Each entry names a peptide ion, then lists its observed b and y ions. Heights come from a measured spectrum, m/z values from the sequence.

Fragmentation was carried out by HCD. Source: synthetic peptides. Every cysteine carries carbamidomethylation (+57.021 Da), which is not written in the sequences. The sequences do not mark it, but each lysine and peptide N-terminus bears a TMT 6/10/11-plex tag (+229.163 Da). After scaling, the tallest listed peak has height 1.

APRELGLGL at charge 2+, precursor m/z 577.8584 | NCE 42
132.102/0.39 "y1",
189.123/0.70 "y2",
301.207/1.00 "b1",
302.207/0.10 "y3",
342.206/0.31 "b4^2",
359.229/0.03 "y4",
398.748/0.07 "b5^2",
427.258/0.42 "b6^2",
427.758/0.12 "y8^2",
472.313/0.03 "y5",
483.800/0.19 "b7^2",
512.311/0.22 "b8^2",
683.404/0.03 "b4",
757.457/0.03 "y7",
853.509/0.16 "b6",
854.509/0.67 "y8",
966.593/0.06 "b7",
1023.615/0.04 "b8"

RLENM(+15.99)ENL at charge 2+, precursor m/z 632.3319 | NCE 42
132.102/0.22 "y1",
246.145/0.22 "y2",
371.724/1.00 "b4^2",
386.271/0.37 "b1",
445.242/0.15 "b5^2",
499.355/0.07 "b2",
509.763/0.15 "b6^2",
566.785/0.11 "b7^2",
628.398/0.33 "b3",
742.441/0.41 "b4"

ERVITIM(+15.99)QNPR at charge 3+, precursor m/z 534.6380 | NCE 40
175.119/0.75 "y1",
258.161/1.00 "b2^2",
272.172/0.67 "y2",
307.695/0.18 "b3^2",
359.213/0.15 "b1",
364.237/0.21 "b4^2",
386.215/0.25 "y3",
414.761/0.33 "b5^2",
471.303/0.45 "b6^2",
514.273/0.55 "y4",
544.820/0.21 "b7^2",
608.850/0.10 "b8^2",
614.382/0.05 "b3",
661.309/0.18 "y5",
665.871/0.15 "b9^2",
774.393/0.05 "y6",
828.514/0.12 "b5",
875.440/0.06 "y7",
941.598/0.09 "b6"

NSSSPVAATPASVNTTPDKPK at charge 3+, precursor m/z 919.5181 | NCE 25
344.213/0.04 "b1",
376.276/0.05 "y1",
415.797/1.00 "y3^2",
431.245/0.04 "b2",
473.328/0.19 "y2",
518.277/0.05 "b3",
521.837/0.30 "y5^2",
572.361/0.11 "y6^2",
605.309/0.20 "b4",
622.884/0.07 "y7^2",
679.906/0.15 "y8^2",
729.440/0.06 "y9^2",
772.956/0.09 "y10^2",
801.430/0.14 "b6",
830.586/0.08 "y3",
857.001/0.41 "y12^2",
872.468/0.13 "b7",
907.525/0.14 "y13^2",
943.043/0.07 "y14^2",
943.505/0.24 "b8",
978.562/0.08 "y15^2",
1042.666/0.53 "y5",
1044.552/0.52 "b9",
1076.623/0.19 "y17^2",
1120.139/0.05 "y18^2",
1142.613/0.19 "b19^2",
1163.655/0.03 "y19^2",
1207.171/0.05 "y20^2",
1212.642/0.05 "b11",
1244.761/0.06 "y7",
1358.804/0.13 "y8",
1398.743/0.05 "b13",
1457.873/0.03 "y9",
1512.786/0.02 "b14",
1613.833/0.02 "b15",
1712.995/0.05 "y12",
1714.881/0.04 "b16",
1926.961/0.08 "b18"

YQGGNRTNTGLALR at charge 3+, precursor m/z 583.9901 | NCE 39
175.119/1.00 "y1",
288.203/0.07 "y2",
359.240/0.10 "y3",
393.234/0.17 "b1",
453.243/0.10 "b6^2",
472.324/0.07 "y4",
521.292/0.14 "b2",
529.346/0.17 "y5",
560.788/0.07 "b8^2",
578.314/0.28 "b3",
615.339/0.07 "y12^2",
630.393/0.10 "y6",
635.335/0.10 "b4",
639.823/0.28 "b10^2",
679.368/0.10 "y13^2",
696.365/0.31 "b11^2",
731.884/0.34 "b12^2",
744.436/0.10 "y7",
749.378/0.07 "b5",
788.426/0.14 "b13^2",
845.484/0.10 "y8"

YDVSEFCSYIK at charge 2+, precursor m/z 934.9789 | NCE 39
376.276/0.60 "y1",
393.234/0.20 "b1",
489.360/0.24 "y2",
508.260/1.00 "b2",
607.329/0.22 "b3",
652.423/0.12 "y3",
694.361/0.17 "b4",
739.455/0.14 "y4",
823.404/0.31 "b5",
899.486/0.10 "y5",
970.472/0.10 "b6",
1046.554/0.08 "y6",
1130.503/0.09 "b7",
1175.597/0.03 "y7",
1217.535/0.08 "b8",
1262.629/0.06 "y8",
1361.697/0.03 "y9",
1380.598/0.03 "b9",
1476.724/0.02 "y10",
1493.682/0.01 "b10"

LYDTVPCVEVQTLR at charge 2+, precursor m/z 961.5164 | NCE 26
175.119/0.18 "y1",
343.254/0.45 "b1",
506.318/0.18 "b2",
616.378/0.18 "y5",
621.345/0.91 "b3",
722.392/0.36 "b4",
821.461/1.00 "b5",
1101.572/0.91 "y9",
1200.641/0.09 "y10",
1301.688/0.55 "y11",
1306.655/0.09 "b9",
1416.715/0.09 "y12",
1579.778/0.18 "y13"